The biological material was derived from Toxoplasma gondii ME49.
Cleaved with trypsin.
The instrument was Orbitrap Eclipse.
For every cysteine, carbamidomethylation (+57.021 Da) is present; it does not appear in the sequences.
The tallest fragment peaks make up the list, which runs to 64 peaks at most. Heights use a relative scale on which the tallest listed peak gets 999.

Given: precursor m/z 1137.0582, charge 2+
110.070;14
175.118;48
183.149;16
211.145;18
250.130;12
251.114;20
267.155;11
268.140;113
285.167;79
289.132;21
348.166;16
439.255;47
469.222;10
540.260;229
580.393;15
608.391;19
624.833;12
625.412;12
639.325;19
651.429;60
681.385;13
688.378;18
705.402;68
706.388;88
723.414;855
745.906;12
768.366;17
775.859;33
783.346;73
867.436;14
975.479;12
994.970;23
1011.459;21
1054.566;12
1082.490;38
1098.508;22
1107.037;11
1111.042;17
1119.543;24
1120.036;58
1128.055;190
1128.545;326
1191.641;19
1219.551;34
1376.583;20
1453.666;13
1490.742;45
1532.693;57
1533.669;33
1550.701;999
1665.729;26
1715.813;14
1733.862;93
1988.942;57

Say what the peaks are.
175.118 [y1 +R]; 540.260 [y4 +SFM]; 783.346 [y7 +AGD]; 1082.490 [y10 +GLE]; 1219.551 [y11 +H]; 1453.666 [y13 +SF]; 1550.701 [y14 +P]; 775.859 [y14(2+)]; 1665.729 [y15 +D]; 1988.942 [y18 +PLL]; 994.970 [y18(2+)]; 285.167 [b2 +QR]; 608.391 [b5 +PLL]; 723.414 [b6 +D]; 1054.566 [b9 +PSF]; 1191.641 [b10 +H]; 624.833 [b11(2+) +G]; 1733.862 [b16]; 867.436 [b16(2+)]; 289.132 [y2-NH3]; 1532.693 [y14-H2O]; 1533.669 [y14-NH3]; 267.155 [b2-H2O]; 268.140 [b2-NH3]; 705.402 [b6-H2O]; 706.388 [b6-NH3]; 975.479 [b18-H2O(2+)]; 580.393 [a5]; 1128.055 [p-H2O(2+)]; 1128.545 [p-NH3(2+)]; 183.149 [internal PL-CO]; 211.145 [internal PL]; 439.255 [internal PLLD]; 469.222 [internal PSFH]; 639.325 [internal PSFHGL]; 110.070 [imm(H)]

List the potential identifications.
#1 QRPLLDPSFHGLEAGDSFMR (confident)

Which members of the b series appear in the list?
b2, b5, b6, b9, b10, b11 and b16.

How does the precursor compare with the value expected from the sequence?
-1.8 ppm, based on a calculated m/z of 1137.0602.

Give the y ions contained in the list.
y1, y4, y7, y10, y11, y13, y14, y15 and y18.

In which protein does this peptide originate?
Polymorphic pseudokinase ROP5 (ROP5, F2YGR7), residues 163 to 182 (other genes whose proteins hold it: 5).